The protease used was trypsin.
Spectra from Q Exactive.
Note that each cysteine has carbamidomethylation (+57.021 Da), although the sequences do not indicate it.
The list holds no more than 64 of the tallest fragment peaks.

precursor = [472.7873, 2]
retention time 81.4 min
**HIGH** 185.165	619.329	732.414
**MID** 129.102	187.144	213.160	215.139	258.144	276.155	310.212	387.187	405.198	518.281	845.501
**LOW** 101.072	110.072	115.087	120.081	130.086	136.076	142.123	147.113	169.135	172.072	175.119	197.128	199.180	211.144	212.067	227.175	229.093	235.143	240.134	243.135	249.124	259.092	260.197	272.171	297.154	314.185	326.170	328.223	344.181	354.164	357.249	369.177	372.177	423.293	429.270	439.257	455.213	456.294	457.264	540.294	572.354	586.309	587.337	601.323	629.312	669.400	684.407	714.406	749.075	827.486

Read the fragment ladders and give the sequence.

The 2+ precursor ion, m/z 472.7873, has neutral mass 943.560 Da.

y ladder (C-terminus first), start = water + proton (19.018):
y1 147.113: +128.095 = K
y2 276.155: +129.042 = E
y3 405.198: +129.043 = E
y4 518.281: +113.083 = L/I
y5 619.329: +101.048 = T
y6 732.414: +113.085 = L/I
y7 845.501: +113.087 = L/I
Subtract the last y ion from the whole peptide (MH+): 99.07 = V

Sequence matched: VLLTIEEK (theoretical mass 943.559 Da). These steps cannot tell L from I.

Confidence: fairly confident, 95%
Lower-ranked matches: VLLTLEEK, doubtful, 5%
Peak identities (best match): y1-H2O (129.102); y1-NH3 (130.086); y1 (147.113); a2 (185.165); internal LT-CO (187.144); internal LT-H2O (197.128); internal LL-CO (199.180); b2 (213.160); internal LT (215.139); internal LL (227.175); internal IE (243.135); y2-H2O (258.144); internal EE (259.092); y2 (276.155); internal LLT-H2O (310.212); internal TIE-H2O (326.170); internal LLT (328.223); internal TIE (344.181); internal IEE-H2O (354.164); internal IEE (372.177); y3-H2O (387.187); y3 (405.198); internal LTIE (457.264); y4 (518.281); y5-H2O (601.323); y5 (619.329); y6-H2O (714.406); y6 (732.414); y7-H2O (827.486); y7 (845.501)